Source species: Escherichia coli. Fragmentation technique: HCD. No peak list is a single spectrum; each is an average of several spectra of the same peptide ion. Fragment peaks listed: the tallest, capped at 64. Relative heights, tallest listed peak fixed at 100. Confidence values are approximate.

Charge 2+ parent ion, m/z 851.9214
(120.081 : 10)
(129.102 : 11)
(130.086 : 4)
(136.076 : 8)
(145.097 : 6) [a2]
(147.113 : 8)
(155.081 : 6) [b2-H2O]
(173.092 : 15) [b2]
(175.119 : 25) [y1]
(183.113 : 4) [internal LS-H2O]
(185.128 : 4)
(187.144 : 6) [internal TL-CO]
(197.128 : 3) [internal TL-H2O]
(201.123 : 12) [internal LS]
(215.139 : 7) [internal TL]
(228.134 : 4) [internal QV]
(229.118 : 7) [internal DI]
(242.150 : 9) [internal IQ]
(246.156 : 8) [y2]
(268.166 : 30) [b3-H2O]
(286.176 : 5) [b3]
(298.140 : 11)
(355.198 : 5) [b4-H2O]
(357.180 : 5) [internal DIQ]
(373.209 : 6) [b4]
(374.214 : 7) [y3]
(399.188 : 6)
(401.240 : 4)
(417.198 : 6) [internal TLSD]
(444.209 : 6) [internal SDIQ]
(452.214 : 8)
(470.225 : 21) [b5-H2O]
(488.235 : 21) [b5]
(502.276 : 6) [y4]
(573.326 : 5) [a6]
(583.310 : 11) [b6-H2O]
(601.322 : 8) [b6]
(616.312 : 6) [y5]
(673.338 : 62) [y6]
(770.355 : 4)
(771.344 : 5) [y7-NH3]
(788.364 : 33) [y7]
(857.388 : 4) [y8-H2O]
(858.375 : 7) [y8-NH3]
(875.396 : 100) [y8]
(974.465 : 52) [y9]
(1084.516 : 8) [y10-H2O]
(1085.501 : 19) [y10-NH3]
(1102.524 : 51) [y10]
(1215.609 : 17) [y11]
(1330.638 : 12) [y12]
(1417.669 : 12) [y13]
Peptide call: ATLSDIQVSN[Deamidated]GNQQAR
How sure: 99%
PTMs: deamidation on N10 | Chemical formula: C68H115N23O28 | Calculated mass: 1701.8282 Da | Cleavages seen: 14 of 15 | From protein: N-acetylmuramoyl-L-alanine amidase AmiB (amiB, P26365) | Position in protein: 23-38 | Protein's organism: Escherichia coli | Order not fixed by the main ion series: A1-T2